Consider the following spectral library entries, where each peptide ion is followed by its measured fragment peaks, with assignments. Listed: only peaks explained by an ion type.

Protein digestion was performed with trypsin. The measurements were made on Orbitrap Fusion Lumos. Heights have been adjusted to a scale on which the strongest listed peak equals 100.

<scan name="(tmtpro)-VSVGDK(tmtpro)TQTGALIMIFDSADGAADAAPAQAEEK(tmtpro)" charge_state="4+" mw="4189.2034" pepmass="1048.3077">
<peaks>
  <ion x="169.097" height="3" annotation="internal AP"/>
  <ion x="200.103" height="3" annotation="internal AQ"/>
  <ion x="244.092" height="4" annotation="internal ADG"/>
  <ion x="245.131" height="3" annotation="internal IM"/>
  <ion x="258.108" height="5" annotation="internal AAD"/>
  <ion x="297.155" height="12" annotation="internal PAQ"/>
  <ion x="305.214" height="4" annotation="whole tag"/>
  <ion x="315.130" height="4" annotation="internal ADGA"/>
  <ion x="329.145" height="3" annotation="internal QAE"/>
  <ion x="332.124" height="3" annotation="internal FDS-H2O"/>
  <ion x="350.134" height="3" annotation="internal FDS"/>
  <ion x="368.192" height="6" annotation="internal APAQ"/>
  <ion x="404.282" height="10" annotation="b1"/>
  <ion x="445.747" height="5" annotation="y5-H2O^2"/>
  <ion x="451.319" height="23" annotation="y1"/>
  <ion x="491.314" height="3" annotation="b2"/>
  <ion x="497.236" height="4" annotation="internal PAQAE"/>
  <ion x="538.798" height="38" annotation="y7^2"/>
  <ion x="574.317" height="7" annotation="y8^2"/>
  <ion x="580.361" height="23" annotation="y2"/>
  <ion x="597.870" height="8" annotation="b6^2"/>
  <ion x="648.394" height="7" annotation="b7^2"/>
  <ion x="691.393" height="3" annotation="y3-H2O"/>
  <ion x="709.404" height="22" annotation="y3"/>
  <ion x="712.422" height="14" annotation="b8^2"/>
  <ion x="762.431" height="9" annotation="b5"/>
  <ion x="762.946" height="13" annotation="b9^2"/>
  <ion x="780.440" height="29" annotation="y4"/>
  <ion x="791.456" height="9" annotation="b10^2"/>
  <ion x="826.975" height="51" annotation="b11^2"/>
  <ion x="883.517" height="76" annotation="b12^2"/>
  <ion x="891.471" height="5" annotation="y5-NH3"/>
  <ion x="908.495" height="9" annotation="y5"/>
  <ion x="940.059" height="75" annotation="b13^2"/>
  <ion x="979.536" height="7" annotation="y6"/>
  <ion x="1005.579" height="59" annotation="b14^2"/>
  <ion x="1062.121" height="29" annotation="b15^2"/>
  <ion x="1076.589" height="100" annotation="y7"/>
  <ion x="1135.656" height="6" annotation="b16^2"/>
  <ion x="1136.155" height="9" annotation="b16^2 isotope"/>
  <ion x="1147.626" height="15" annotation="y8"/>
  <ion x="1193.171" height="10" annotation="b17^2"/>
  <ion x="1193.670" height="17" annotation="b17^2 isotope"/>
  <ion x="1218.660" height="6" annotation="y9"/>
  <ion x="1329.721" height="4" annotation="b20^2"/>
  <ion x="1330.219" height="7" annotation="b20^2 isotope"/>
  <ion x="1333.692" height="8" annotation="y10"/>
  <ion x="1404.728" height="6" annotation="y11"/>
</peaks>
</scan>
Chance of being right: 99%

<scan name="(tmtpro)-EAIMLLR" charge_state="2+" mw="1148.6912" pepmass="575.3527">
<peaks>
  <ion x="175.118" height="70" annotation="y1"/>
  <ion x="271.176" height="17" annotation="y2-NH3"/>
  <ion x="288.202" height="8" annotation="y2"/>
  <ion x="305.213" height="10" annotation="whole tag"/>
  <ion x="316.168" height="8" annotation="internal AIM"/>
  <ion x="358.214" height="5" annotation="internal IML"/>
  <ion x="384.260" height="7" annotation="y3-NH3"/>
  <ion x="401.286" height="6" annotation="y3"/>
  <ion x="406.262" height="6" annotation="a1"/>
  <ion x="429.252" height="9" annotation="internal AIML"/>
  <ion x="434.256" height="27" annotation="b1"/>
  <ion x="505.292" height="36" annotation="b2"/>
  <ion x="515.299" height="8" annotation="y4-NH3"/>
  <ion x="532.331" height="12" annotation="y4"/>
  <ion x="566.347" height="7" annotation="prec-H2O^2"/>
  <ion x="590.380" height="7" annotation="a3"/>
  <ion x="618.376" height="75" annotation="b3"/>
  <ion x="645.410" height="7" annotation="y5"/>
  <ion x="716.446" height="56" annotation="y6"/>
  <ion x="721.422" height="5" annotation="a4"/>
  <ion x="749.416" height="100" annotation="b4"/>
  <ion x="862.499" height="56" annotation="b5"/>
</peaks>
</scan>
Chance of being right: 99%

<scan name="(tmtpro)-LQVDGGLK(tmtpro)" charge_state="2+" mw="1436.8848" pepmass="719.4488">
<peaks>
  <ion x="305.215" height="67" annotation="whole tag"/>
  <ion x="390.301" height="34" annotation="a1"/>
  <ion x="418.298" height="90" annotation="b1"/>
  <ion x="451.319" height="78" annotation="y1"/>
  <ion x="546.355" height="54" annotation="b2"/>
  <ion x="564.400" height="13" annotation="y2"/>
  <ion x="617.430" height="9" annotation="a3"/>
  <ion x="621.425" height="17" annotation="y3"/>
  <ion x="645.423" height="38" annotation="b3"/>
  <ion x="678.446" height="97" annotation="y4"/>
  <ion x="710.939" height="12" annotation="prec-NH3^2"/>
  <ion x="760.451" height="100" annotation="b4"/>
  <ion x="793.473" height="45" annotation="y5"/>
  <ion x="817.472" height="12" annotation="b5"/>
  <ion x="874.497" height="26" annotation="b6"/>
  <ion x="892.543" height="30" annotation="y6"/>
  <ion x="987.578" height="29" annotation="b7"/>
  <ion x="1002.584" height="8" annotation="y7-H2O"/>
  <ion x="1003.573" height="10" annotation="y7-NH3"/>
  <ion x="1020.600" height="29" annotation="y7"/>
</peaks>
</scan>
Chance of being right: 99%